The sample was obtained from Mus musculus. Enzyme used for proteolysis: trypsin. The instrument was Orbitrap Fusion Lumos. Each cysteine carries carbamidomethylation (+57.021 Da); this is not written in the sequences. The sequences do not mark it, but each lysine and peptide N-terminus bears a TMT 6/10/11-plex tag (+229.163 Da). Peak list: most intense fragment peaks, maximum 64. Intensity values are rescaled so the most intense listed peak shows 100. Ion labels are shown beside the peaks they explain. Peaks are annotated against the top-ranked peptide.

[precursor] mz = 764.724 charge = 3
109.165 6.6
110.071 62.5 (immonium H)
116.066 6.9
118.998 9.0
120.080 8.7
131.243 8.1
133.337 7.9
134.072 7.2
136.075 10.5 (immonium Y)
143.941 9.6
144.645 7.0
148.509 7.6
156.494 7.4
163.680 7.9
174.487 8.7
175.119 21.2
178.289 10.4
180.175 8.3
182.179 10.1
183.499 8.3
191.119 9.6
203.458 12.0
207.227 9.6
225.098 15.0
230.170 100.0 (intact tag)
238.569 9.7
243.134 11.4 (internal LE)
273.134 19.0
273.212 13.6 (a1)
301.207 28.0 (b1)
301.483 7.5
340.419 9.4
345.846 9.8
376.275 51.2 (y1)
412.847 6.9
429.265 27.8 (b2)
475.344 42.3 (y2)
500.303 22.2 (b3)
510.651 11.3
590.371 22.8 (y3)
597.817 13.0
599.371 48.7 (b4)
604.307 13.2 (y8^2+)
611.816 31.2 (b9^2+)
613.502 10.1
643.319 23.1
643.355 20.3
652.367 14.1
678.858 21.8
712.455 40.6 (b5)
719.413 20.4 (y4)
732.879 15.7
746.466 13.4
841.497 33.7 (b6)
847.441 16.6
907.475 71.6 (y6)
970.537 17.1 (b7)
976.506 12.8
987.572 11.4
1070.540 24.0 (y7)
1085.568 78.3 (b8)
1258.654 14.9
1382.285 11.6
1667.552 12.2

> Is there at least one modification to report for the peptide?
None.

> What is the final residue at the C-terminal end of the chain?
K = lysine.

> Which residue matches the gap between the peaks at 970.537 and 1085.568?
Taking the difference yields 115.031, in agreement with aspartate (D), residue mass 115.027.

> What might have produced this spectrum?
AQAVLEEDHYGMEDVK
Confidence in the match: 99%

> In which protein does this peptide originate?
Lon protease homolog, mitochondrial (Lonp1, Q8CGK3), residues 472 to 487.

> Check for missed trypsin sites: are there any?
The peptide contains none.

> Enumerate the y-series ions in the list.
y1, y2, y3, y4, y6, y7 and y8.

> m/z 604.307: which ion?
Peak m/z 604.307 -> y8^2+: the last 8 residues (HYGMEDVK), charge 2+.